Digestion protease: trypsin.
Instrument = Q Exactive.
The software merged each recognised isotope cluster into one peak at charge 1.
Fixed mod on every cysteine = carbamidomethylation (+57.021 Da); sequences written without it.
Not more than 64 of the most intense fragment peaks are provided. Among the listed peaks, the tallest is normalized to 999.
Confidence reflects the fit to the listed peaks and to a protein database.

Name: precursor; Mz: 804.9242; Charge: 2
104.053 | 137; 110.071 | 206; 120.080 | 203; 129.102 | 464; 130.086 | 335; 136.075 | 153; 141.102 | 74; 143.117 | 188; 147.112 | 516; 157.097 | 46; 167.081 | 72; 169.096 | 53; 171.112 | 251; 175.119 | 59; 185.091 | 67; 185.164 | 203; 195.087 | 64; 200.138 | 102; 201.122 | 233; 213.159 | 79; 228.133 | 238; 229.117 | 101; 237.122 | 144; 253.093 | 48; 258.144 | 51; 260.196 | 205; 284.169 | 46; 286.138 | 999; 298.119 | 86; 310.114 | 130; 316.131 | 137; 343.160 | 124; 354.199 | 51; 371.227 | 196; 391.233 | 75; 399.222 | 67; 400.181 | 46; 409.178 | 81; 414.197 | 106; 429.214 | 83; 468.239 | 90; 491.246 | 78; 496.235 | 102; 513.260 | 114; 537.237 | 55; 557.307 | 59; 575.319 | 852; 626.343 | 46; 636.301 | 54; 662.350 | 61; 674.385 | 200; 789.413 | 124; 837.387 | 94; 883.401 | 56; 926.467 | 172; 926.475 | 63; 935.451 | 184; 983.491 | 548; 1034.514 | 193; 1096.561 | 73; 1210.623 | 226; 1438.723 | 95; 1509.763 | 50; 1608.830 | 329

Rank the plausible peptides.
VADINIGHDVPSMLK (very high)

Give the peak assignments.
b3 (286.138), y5 (575.319), y9 (983.491), y1 (147.112), y1-H2O (129.102), y1-NH3 (130.086), p (1608.830), b2 (171.112), int(IN) (228.133), int(DI-CO) (201.122), y11 (1210.623), imm H (110.071), y2 (260.196), y6 (674.385), a4 (371.227), b10 (1034.514), a2 (143.117), b9 (935.451), int(PSM) (316.131), imm M (104.053), int(GHD) (310.114), int(DIN) (343.160), y7 (789.413), b5 (513.260), int(ADIN) (414.197), int(IN-CO) (200.138), b5-NH3 (496.235), int(DI) (229.117), y13 (1438.723), int(PSM-H2O) (298.119), int(PSML) (429.214), int(GHDV) (409.178), y3 (391.233), y10 (1096.561), int(PS-H2O) (167.081), b4 (399.222), int(PS) (185.091), int(GH) (195.087), y8 (926.475), y12²⁺ (662.350), y5-H2O (557.307), a3 (258.144), y14 (1509.763), int(HD) (253.093), b6 (626.343), int(PS-CO) (157.097)